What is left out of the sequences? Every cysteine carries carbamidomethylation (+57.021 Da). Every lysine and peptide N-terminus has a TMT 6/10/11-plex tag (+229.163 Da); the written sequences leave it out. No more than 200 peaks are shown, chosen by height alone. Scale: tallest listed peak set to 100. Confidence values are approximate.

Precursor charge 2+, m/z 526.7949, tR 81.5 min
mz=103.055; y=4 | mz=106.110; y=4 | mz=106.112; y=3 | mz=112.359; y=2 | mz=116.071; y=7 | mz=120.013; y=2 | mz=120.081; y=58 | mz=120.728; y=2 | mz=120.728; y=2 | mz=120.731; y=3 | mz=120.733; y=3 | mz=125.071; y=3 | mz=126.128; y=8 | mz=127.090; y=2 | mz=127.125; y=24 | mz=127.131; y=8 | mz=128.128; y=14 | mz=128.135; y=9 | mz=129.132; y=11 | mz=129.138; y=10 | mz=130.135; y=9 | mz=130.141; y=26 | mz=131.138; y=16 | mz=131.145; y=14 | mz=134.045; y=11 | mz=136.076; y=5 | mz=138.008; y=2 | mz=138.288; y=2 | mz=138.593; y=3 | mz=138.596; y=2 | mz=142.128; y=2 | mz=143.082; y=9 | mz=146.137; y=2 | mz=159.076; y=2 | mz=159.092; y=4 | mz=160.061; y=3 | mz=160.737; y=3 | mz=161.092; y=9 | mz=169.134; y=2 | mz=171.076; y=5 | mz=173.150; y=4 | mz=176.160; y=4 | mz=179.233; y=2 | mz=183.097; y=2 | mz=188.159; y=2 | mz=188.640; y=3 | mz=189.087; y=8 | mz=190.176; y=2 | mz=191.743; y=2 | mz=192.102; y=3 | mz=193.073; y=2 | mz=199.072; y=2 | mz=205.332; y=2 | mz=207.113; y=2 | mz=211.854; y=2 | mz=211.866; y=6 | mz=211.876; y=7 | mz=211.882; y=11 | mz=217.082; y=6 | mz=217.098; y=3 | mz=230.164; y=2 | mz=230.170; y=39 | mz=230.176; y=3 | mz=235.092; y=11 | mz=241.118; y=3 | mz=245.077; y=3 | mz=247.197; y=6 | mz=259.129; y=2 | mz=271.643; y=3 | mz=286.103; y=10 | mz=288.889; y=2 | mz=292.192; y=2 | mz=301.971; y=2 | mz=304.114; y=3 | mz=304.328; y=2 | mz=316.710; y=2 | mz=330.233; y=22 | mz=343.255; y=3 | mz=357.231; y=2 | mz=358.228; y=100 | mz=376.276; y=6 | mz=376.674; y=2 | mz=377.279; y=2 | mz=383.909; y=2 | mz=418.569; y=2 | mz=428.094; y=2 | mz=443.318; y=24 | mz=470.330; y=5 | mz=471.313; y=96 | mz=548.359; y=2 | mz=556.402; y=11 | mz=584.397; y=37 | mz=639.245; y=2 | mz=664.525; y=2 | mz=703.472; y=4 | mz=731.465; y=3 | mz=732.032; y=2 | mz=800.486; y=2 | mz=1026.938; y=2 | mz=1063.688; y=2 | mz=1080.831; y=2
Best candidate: QLLFSTD
Match confidence: fairly confident
Other candidates: none in contention
PTMs: only the fixed ones
Molecular formula: C45[13C]4H78N9[15N]O15
Calculated monoisotopic mass: 1051.5753 Da
Precursor mass error: -0.0 ppm
Peptide ends: one end was not made by the enzyme
Ions assigned: imm. F (120.081), reporter (126.128), reporter (127.125), reporter (127.131), reporter (128.128), reporter (128.135), reporter (129.132), reporter (129.138), reporter (130.135), reporter (130.141), reporter (131.138), reporter (131.145), y1 (134.045), int(ST-CO) (161.092), int(ST-H2O) (171.076), int(ST) (189.087), y2-H2O (217.082), intact tag (230.170), y2 (235.092), y3-H2O (304.114), a1 (330.233), b1 (358.228), a2 (443.318), b2 (471.313), a3 (556.402), b3 (584.397), a4 (703.472), b4 (731.465), b5-H2O (800.486)

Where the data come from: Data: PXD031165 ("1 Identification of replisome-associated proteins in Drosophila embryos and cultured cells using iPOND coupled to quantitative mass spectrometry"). Organism(s): Drosophila melanogaster. Sample conditions: material: whole embryos; time: 3-5 h after egg laying (post-MZT); extract: iPOND streptavidin pull-down of EdU-labelled nascent chromatin; multiplexed conditions: EdU pulse and thymidine chase replicates. The peptides come from proteins digested with trypsin. The peptide ions were fragmented by HCD.